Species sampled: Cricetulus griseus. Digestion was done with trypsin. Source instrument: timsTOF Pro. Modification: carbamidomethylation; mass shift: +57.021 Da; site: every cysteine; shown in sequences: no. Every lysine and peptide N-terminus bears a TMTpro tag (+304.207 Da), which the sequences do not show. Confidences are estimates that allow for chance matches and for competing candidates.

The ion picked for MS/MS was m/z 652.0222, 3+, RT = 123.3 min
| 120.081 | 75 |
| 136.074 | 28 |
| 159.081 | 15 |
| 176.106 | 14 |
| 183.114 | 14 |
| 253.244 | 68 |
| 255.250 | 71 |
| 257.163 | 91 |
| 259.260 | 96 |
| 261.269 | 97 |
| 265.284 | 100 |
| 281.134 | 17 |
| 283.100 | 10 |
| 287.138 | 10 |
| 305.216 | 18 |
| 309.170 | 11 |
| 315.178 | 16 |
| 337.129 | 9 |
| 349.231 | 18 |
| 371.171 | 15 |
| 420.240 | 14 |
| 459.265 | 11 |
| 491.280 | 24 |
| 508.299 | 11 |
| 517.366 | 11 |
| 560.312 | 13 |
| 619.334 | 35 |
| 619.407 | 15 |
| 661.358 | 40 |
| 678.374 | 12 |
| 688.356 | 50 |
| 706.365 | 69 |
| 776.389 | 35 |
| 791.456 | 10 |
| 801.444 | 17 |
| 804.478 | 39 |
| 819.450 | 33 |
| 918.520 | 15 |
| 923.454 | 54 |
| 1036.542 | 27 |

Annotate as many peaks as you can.
imm(F) 120.081 | y2-NH3 257.163 | b1 420.240 | y4 459.265 | b2 491.280 | y5 560.312 | b3 619.334 | y6 661.358 | a4 678.374 | b4-H2O 688.356 | b4 706.365 | y7 776.389 | a5 791.456 | b5-H2O 801.444 | b5 819.450 | b6 918.520 | y8 923.454 | y9 1036.542

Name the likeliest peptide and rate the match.
DAQSLVLFDTTGQVR
Posterior probability: 0.99

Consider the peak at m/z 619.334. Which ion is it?
m/z 619.334 is due to b3, that is, the first 3 residues (DAQ), charge 1+.